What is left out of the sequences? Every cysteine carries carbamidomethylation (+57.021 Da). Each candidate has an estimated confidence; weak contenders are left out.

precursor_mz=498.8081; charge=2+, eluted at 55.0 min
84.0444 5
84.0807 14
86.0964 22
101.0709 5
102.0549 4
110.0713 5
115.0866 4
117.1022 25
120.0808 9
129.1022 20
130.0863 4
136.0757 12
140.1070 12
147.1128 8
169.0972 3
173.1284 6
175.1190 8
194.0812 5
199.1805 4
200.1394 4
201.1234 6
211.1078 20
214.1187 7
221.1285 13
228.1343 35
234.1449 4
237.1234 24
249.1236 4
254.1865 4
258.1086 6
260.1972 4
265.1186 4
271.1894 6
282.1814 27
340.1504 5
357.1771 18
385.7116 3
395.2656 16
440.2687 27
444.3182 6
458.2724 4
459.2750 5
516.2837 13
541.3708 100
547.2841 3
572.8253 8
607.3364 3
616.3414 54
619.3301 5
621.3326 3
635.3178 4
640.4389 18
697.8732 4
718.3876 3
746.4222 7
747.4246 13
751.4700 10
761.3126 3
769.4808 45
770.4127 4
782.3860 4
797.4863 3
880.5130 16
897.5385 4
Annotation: 147.11 = y1; 260.20 = y2; 444.32 = y3; 541.37 = y4; 271.19 = y4^2; 640.44 = y5; 769.48 = y6; 897.54 = y7; 228.13 = b2; 357.18 = b3; 129.10 = y1-H2O; 130.09 = y1-NH3; 751.47 = y6-H2O; 880.51 = y7-NH3; 440.27 = y7-H2O^2; 211.11 = b2-NH3; 340.15 = b3-NH3; 200.14 = a2; 254.19 = internal PK[+56.0262]-CO; 258.11 = internal QE; 282.18 = internal PK[+56.0262]; 395.27 = internal PK[+56.0262]L; 84.04 = imm E-H2O; 84.08 = imm K-NH3; 86.10 = imm L/I; 101.07 = imm Q; 102.05 = imm E
Assignment: VQEVPK[+56.0262]LK (confidence 90%)
Monoisotopic mass: 995.6015 Da | Mass error: +0.1 ppm | Explained intensity: 60% | Protein: Large ribosomal subunit protein eL18 (RPL18, Q07020) | Species: Homo sapiens | Measured neutral mass: 995.602 Da | Order not shown by the fragments: none

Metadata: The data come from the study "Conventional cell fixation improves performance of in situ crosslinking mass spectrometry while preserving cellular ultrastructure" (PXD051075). Organisms in this study: Escherichia coli and Homo sapiens. enzyme=trypsin. MS instrument: Orbitrap Eclipse | fragmentation: HCD.